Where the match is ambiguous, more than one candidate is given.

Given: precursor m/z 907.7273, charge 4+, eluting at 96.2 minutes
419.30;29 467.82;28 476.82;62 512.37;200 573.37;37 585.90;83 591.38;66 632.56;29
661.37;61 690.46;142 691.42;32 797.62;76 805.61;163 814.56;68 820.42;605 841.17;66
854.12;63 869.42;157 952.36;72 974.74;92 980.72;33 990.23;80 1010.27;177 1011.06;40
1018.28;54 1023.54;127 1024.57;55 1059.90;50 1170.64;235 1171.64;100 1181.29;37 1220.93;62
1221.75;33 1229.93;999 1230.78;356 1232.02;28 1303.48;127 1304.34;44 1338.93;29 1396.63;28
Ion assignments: y5 661.37, y11++ 632.56, y14++ 797.62, y15++ 854.12, y17++ 974.74, y18++ 1010.27, y21++ 1181.29, y22++ 1229.93, y22+++ 820.42, y23++ 1303.48, y23+++ 869.42, y24++ 1338.93, b4 591.38, b5 690.46, b8 1023.54, b8++ 512.37, b9 1170.64, b9++ 585.90, b13++ 805.61, b17++ 1018.28, b4-H2O 573.37, b5 iso1 691.42, b8 iso1 1024.57, b9 iso1 1171.64
Possible sequences:
#1 [TMTpro]-GAGTVFDAFPDQVAIQLNDTHPALAIPELM[Oxidation]R [high]
Modifications: a TMTpro tag on the N-terminus and oxidation on M30
Molecular formula: C156[13C]7H256N40[15N]2O49S
Precursor error: +2.0 ppm
Matched intensity: 78%
Bonds covered: 12 of 30
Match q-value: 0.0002
Protein: Glycogen phosphorylase, liver form (PYGL, P06737)
Protein's organism: Homo sapiens
Precursor neutral mass: 3626.880 Da

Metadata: The analysed material came from Homo sapiens. Recorded for this sample: material: retina (macular punch inferior to fovea); mixed in multiplex: post-mortem interval 12 h and 18 h, 7 donors; fraction: high pH fraction 29% acetonitrile. Digested with trypsin. Precursors were fragmented using CID; instrument: Orbitrap Eclipse. MS2 resolution: low (0.5 m/z tolerance).